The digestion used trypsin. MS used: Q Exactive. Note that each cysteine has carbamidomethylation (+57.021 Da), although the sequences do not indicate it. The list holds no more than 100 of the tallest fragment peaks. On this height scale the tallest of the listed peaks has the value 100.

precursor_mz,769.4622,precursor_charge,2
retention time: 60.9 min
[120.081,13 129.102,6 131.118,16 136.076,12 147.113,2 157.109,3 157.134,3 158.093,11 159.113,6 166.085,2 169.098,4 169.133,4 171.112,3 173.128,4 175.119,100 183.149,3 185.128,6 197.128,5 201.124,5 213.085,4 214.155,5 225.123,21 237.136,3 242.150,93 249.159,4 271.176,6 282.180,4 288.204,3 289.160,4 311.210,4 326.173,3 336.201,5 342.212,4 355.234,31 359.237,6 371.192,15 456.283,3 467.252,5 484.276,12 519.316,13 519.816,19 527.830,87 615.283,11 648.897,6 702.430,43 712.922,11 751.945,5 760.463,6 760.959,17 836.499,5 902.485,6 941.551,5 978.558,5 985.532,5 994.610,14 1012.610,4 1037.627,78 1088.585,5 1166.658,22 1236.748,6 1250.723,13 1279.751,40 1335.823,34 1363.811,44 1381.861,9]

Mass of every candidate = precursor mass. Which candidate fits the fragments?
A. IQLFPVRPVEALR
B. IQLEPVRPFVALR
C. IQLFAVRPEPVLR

B, namely IQLEPVRPFVALR. Matched b and y fragment ions: 9 for A, 13 for B and 8 for C.

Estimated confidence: 99%
Peak assignments: 120.081 [imm F], 157.109 [y1-H2O], 157.134 [int AL-CO], 158.093 [y1-NH3], 169.133 [int PV-CO], 171.112 [int VA], 175.119 [y1], 185.128 [int AL], 197.128 [int PV], 214.155 [a2], 225.123 [b2-NH3], 242.150 [b2], 271.176 [y2-NH3], 288.204 [y2], 326.173 [int EPV], 342.212 [y3-NH3], 355.234 [b3], 359.237 [y3], 371.192 [int QLE], 456.283 [a4], 467.252 [b4-NH3], 484.276 [b4], 519.316 [y9-NH3²⁺], 527.830 [y9²⁺], 648.897 [y11²⁺], 702.430 [y6], 712.922 [y12²⁺], 760.463 [prec-H2O²⁺], 836.499 [b7], 1037.627 [y9-NH3], 1166.658 [y10-NH3], 1250.723 [b11], 1279.751 [y11-NH3], 1335.823 [a12], 1363.811 [b12]